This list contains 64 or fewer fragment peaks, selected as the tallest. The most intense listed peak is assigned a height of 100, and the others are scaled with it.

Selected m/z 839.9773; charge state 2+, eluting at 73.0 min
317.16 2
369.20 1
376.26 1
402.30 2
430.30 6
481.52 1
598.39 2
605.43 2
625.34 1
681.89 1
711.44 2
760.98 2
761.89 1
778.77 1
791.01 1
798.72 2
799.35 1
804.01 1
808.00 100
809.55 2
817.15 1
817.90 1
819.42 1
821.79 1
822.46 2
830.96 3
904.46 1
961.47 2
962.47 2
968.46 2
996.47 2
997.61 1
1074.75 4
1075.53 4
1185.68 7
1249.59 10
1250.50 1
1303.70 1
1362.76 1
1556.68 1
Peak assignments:
376.26	y1 +K[TMT6plex]
605.43	y3 +TQ
1249.59	y9
430.30	b2 +[TMT6plex]-SI
711.44	b5 +PAL
1074.75	b8 +SM[Oxidation]E
1303.70	b10 +TQ
830.96	p-H2O^2
1250.50	y9 13C
Possible identities:
1. [TMT6plex]-SIPALSM[Oxidation]ETQK[TMT6plex] | 99%
Elemental formula: C67[13C]8H129N15[15N]2O23S
Calculated monoisotopic mass: 1677.9377 Da
Intensity explained: 17%
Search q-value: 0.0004
Protein match: Chromosome alignment-maintaining phosphoprotein 1 (CHAMP1, Q96JM3)
Position in protein: 126-136
Organism: Homo sapiens
Neutral mass: 1677.940 Da
Order not fixed by the main ion series: S1-I2, P3-L5, S6-E8, T9-Q10

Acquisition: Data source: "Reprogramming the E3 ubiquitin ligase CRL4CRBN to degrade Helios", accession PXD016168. The sample is from Homo sapiens. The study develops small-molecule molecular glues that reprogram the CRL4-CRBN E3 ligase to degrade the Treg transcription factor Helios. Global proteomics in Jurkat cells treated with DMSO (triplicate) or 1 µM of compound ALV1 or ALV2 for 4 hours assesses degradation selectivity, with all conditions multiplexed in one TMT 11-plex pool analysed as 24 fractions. Digestion protease: trypsin. These are CID spectra acquired on Orbitrap Fusion Lumos. Low-resolution MS/MS; allow 0.5 m/z on fragment masses.